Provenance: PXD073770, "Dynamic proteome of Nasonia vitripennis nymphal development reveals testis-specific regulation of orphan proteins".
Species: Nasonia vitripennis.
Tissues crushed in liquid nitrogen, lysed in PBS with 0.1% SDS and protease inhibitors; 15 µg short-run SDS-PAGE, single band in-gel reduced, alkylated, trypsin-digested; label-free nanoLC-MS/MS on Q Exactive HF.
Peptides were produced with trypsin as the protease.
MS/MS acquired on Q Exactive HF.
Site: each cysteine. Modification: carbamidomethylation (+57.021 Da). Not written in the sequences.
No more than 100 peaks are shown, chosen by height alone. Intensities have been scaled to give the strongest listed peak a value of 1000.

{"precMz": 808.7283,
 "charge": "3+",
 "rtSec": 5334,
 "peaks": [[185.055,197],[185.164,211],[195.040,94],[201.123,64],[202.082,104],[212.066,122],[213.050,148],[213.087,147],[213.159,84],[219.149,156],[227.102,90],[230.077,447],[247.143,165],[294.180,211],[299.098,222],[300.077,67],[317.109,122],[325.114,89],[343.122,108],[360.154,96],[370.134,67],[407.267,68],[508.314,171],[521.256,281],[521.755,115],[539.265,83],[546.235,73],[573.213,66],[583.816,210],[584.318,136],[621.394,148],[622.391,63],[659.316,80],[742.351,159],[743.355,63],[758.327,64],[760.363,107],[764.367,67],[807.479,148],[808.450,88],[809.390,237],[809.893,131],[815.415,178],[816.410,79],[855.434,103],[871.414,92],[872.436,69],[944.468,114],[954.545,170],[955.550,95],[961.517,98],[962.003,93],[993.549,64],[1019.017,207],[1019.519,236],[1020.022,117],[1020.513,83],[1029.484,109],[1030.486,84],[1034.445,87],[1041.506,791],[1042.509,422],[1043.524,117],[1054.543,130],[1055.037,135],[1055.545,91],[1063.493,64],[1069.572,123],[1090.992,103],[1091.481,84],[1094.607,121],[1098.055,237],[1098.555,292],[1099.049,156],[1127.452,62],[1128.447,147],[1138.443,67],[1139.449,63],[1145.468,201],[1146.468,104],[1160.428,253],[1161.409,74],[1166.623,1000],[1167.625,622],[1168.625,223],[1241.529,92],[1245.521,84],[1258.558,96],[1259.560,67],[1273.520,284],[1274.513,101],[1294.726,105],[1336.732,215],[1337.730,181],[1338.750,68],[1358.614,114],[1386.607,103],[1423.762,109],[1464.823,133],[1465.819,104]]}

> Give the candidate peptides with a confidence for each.
DNSADDENVKGIPDFWLTIFK, very strong, 99%

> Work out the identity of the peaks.
mz,ion
294.180,y2 +FK
407.267,y3 +I
508.314,y4 +T
621.394,y5 +L
954.545,y7 +FW
1069.572,y8 +D
1166.623,y9 +P
583.816,y9++
1336.732,y11 +GI
1464.823,y12 +K
961.517,y16++
1019.017,y17++ +D
1054.543,y18++ +A
1098.055,y19++ +S
230.077,b2 +DN
317.109,b3 +S
1145.468,b11
1258.558,b12 +I
212.066,b2-H2O
213.050,b2-NH3
299.098,b3-H2O
370.134,b4-H2O
1127.452,b11-H2O
1128.447,b11-NH3
1241.529,b12-NH3
202.082,a2
213.087,internal PD
360.154,internal PDF
546.235,internal PDFW
659.316,internal PDFWL
760.363,internal PDFWLT
584.318,y9++ M+1
955.550,y7 M+1
1019.519,y17++ M+1
1020.022,y17++ M+2
1055.037,y18++ M+1
1055.545,y18++ M+2
1098.555,y19++ M+1
1099.049,y19++ M+2
1146.468,b11 M+1
1167.625,y9 M+1
1168.625,y9 M+2
1259.560,b12 M+1
1337.730,y11 M+1
1465.819,y12 M+1

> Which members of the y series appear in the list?
y2, y3, y4, y5, y7, y8, y9, y11, y12, y16, y17, y18 and y19.

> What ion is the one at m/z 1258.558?
mz=1258.558; ion=b12; description=the first 12 residues (DNSADDENVKGI), charge 1+